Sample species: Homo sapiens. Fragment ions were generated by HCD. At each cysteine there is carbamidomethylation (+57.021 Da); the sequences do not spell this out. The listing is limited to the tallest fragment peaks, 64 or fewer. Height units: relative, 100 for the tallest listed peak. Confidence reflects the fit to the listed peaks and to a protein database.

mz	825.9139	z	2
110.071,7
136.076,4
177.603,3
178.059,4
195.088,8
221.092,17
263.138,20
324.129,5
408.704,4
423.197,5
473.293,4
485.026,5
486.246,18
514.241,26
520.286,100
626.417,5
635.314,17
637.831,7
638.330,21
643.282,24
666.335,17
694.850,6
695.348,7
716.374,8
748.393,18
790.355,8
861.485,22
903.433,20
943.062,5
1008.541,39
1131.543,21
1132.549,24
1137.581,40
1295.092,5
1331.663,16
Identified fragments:
m/z 520.29: y4
m/z 1137.58: y9
m/z 1008.54: y8
m/z 514.24: b5
m/z 1132.55: b10 isotope
m/z 643.28: b6
m/z 861.49: y7
m/z 1131.54: b10
m/z 903.43: b8
m/z 263.14: y2
m/z 748.39: y6
m/z 486.25: a5
m/z 635.31: y5
m/z 666.34: y11 2+
m/z 221.09: b2
m/z 1331.66: y11
m/z 195.09: int(GH)
m/z 790.36: b7
m/z 695.35: b12 2+ isotope
m/z 110.07: immonium H
m/z 637.83: y10 2+
m/z 694.85: b12 2+
m/z 324.13: int(GHE)
m/z 423.20: int(VGHE)
m/z 136.08: immonium Y
Ranked matches:
  GYVGHEFILDTRPF (99%)
Mods: none; Precursor error: -4.2 ppm; Share of listed intensity explained: 89%; From protein: Glycine dehydrogenase (decarboxylating), mitochondrial (GLDC, P23378); Protein positions: 857-870; Precursor neutral mass: 1649.813 Da; Order taken from the database: G1-Y2, T11-R12, P13-F14